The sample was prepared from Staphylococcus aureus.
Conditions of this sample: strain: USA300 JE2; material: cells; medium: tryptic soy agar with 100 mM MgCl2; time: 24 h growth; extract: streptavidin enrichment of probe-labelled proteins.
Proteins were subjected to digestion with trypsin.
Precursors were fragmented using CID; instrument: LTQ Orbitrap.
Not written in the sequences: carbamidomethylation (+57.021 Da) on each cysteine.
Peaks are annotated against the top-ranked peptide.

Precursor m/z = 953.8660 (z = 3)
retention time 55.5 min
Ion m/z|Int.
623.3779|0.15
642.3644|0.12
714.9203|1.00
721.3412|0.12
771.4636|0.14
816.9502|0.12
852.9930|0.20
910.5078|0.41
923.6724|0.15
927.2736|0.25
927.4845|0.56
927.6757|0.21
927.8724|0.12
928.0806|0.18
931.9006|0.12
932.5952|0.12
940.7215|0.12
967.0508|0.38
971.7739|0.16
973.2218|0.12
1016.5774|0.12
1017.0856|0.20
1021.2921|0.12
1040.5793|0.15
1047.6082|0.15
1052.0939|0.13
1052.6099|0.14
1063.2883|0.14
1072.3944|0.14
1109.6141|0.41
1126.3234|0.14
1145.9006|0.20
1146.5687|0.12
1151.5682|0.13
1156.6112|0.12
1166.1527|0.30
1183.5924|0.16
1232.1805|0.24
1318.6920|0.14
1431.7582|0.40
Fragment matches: y13++ 714.92; y14++ +L 771.46; y15++ +Y 852.99; y16++ +D 910.51; y17++ +I 967.05; y18++ +V 1016.58; y19++ +A 1052.09; y20++ +D 1109.61; y21++ +L 1166.15; b6 642.36; b9 +DAV 927.48; b10 +I 1040.58; b13 +DYL 1431.76; y18++ isotope 1017.09
Putative peptide: GVQLMLDAVIDYLPSPLDVKPIIGHR - probable, 90%
PTMs: none; Error: +1.2 ppm; Explained intensity: 54%; Backbone bonds with an ion: 9 of 25; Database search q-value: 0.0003; Taxon: Staphylococcus aureus; Measured neutral mass: 2858.576 Da; Order not shown by the fragments: G1-M5, P14-R26